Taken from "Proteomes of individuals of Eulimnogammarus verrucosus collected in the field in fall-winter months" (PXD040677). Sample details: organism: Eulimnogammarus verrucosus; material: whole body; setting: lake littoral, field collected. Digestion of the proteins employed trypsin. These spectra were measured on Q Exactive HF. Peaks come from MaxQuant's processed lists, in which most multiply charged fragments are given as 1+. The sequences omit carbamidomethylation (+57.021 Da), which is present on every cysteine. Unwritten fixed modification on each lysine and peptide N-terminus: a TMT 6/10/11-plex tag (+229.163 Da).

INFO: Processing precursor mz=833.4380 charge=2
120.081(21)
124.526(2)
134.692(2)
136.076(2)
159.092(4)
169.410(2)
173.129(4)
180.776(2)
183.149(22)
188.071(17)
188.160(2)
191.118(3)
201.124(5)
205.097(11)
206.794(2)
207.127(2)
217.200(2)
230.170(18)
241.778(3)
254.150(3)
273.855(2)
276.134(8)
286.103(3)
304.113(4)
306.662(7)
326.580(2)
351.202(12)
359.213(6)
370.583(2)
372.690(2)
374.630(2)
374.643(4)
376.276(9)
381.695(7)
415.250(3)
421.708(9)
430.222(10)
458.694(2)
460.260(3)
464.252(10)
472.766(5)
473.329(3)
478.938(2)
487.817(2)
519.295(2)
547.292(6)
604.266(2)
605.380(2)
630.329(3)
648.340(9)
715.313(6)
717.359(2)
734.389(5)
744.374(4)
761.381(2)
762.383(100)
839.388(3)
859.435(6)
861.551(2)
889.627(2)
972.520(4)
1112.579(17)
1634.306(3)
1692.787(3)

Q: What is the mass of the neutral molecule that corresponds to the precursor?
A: Multiplying (m/z − 1.00728) by 2 gives a neutral mass of 1664.861 Da.

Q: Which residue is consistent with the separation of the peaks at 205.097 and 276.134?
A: With a residue mass of 71.037, alanine (A) matches the gap of 71.037.

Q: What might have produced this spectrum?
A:
1) ETSTNPIASIFAW (prob. 99%)

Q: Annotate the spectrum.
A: 205.10 = y(1) +W | 276.13 = y(2) +A | 359.21 = b(1) +E | 460.26 = b(2) +T | 547.29 = b(3) +S | 648.34 = b(4) +T | 762.38 = b(5) +N | 859.44 = b(6) +P | 972.52 = b(7) +I | 630.33 = b(4)-18 | 744.37 = b(5)-18 | 1112.58 = b(9)-18 | 519.30 = a(3) | 734.39 = a(5) | 173.13 = SI-28 internal | 201.12 = SI internal | 120.08 = Imm-F | 159.09 = Imm-W | 230.17 = whole tag

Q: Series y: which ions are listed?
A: y1 and y2.

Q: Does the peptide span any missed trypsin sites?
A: Count: 0.

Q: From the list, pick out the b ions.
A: b1, b2, b3, b4, b5, b6 and b7.

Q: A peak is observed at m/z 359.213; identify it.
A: m/z 359.213 represents b(1), namely the first residue (E), charge 1+.